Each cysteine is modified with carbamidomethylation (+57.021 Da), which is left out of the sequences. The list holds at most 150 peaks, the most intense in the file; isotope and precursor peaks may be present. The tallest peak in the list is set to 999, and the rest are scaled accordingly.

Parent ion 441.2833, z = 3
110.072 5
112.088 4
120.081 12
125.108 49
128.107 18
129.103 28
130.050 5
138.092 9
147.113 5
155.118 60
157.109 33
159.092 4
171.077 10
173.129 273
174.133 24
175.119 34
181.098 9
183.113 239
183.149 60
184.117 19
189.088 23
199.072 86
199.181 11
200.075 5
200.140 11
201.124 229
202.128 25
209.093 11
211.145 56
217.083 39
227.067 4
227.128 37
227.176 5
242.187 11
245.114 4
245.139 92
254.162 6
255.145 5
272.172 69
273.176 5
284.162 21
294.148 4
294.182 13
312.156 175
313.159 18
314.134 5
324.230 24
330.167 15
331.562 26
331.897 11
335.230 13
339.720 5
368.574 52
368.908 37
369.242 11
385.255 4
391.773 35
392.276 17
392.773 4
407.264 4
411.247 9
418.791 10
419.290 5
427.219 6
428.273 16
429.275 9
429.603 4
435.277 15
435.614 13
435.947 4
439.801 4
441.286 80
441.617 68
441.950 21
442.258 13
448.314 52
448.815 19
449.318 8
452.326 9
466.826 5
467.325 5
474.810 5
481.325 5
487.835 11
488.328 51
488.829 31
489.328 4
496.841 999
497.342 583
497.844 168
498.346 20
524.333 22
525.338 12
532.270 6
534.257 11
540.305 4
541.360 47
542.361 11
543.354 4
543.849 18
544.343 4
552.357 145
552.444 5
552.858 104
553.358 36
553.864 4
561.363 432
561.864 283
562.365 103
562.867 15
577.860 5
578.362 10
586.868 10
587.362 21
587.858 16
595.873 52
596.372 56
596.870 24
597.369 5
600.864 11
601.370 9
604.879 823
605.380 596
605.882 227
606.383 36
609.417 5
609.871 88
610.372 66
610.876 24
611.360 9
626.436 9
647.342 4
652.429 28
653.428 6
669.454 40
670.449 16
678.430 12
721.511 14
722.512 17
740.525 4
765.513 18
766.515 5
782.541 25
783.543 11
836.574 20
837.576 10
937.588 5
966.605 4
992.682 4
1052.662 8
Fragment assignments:
496.841: y8^2
604.879: y10^2
605.380: y10^2+i
497.342: y8^2+i
561.363: y9^2
561.864: y9^2+i
173.129: a2
183.113: b2-H2O
201.124: b2
605.882: y10^2+2i
312.156: b3-H2O
497.844: y8^2+2i
552.357: y9-H2O^2
552.858: y9-H2O^2+i
562.365: y9^2+2i
199.072: SE-H2O internal
441.286: p^3
272.172: y2
441.617: p^3+i
183.149: PL-CO internal
211.145: PL internal
596.372: y10-H2O^2+i
448.314: y7^2
595.873: y10-H2O^2
488.328: y8-NH3^2
541.360: y4
669.454: y5
217.083: SE internal
606.383: y10^2+3i
553.358: y9-H2O^2+2i
391.773: y6^2
175.119: y1
157.109: y1-H2O
488.829: y8-NH3^2+i
652.429: y5-NH3
331.562: y8^3
782.541: y6
202.128: b2+i
324.230: PLL internal
174.133: a2+i
596.870: y10-H2O^2+2i
189.088: SE-CO internal
524.333: y4-NH3
441.950: p^3+2i
498.346: y8^2+3i
448.815: y7^2+i
184.117: b2-H2O+i
313.159: b3-H2O+i
765.513: y6-NH3
392.276: y6^2+i
428.273: y3
330.167: b3
435.277: p-H2O^3
562.867: y9^2+3i
721.511: PLLKLR internal
335.230: y5^2
435.614: p-H2O^3+i
525.338: y4-NH3+i
331.897: y8^3+i
242.187: LK internal
542.361: y4+i
199.181: LL-CO internal
783.543: y6+i
452.326: PLLK internal
411.247: y3-NH3
429.275: y3+i
449.318: y7^2+2i
254.162: y2-H2O
427.219: b4
653.428: y5-NH3+i
314.134: SEP internal
766.515: y6-NH3+i
255.145: y2-NH3
227.176: LL internal
597.369: y10-H2O^2+3i
200.075: SE-H2O internal+i
273.176: y2+i
435.947: p-H2O^3+2i
112.088: imm. R-NH3
489.328: y8-NH3^2+2i
992.682: y8
540.305: b5
553.864: y9-H2O^2+3i
Proposed sequence: LSEPLLKLRPR
ID confidence: high
Formula: C60H108N18O15
Calculated mass: 1320.8242 Da
Intensity explained: 87%
Measured neutral mass: 1320.828 Da
Residues whose order the peaks leave open: none

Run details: Species: Homo sapiens. The digest was prepared with trypsin. The method of fragmentation was HCD.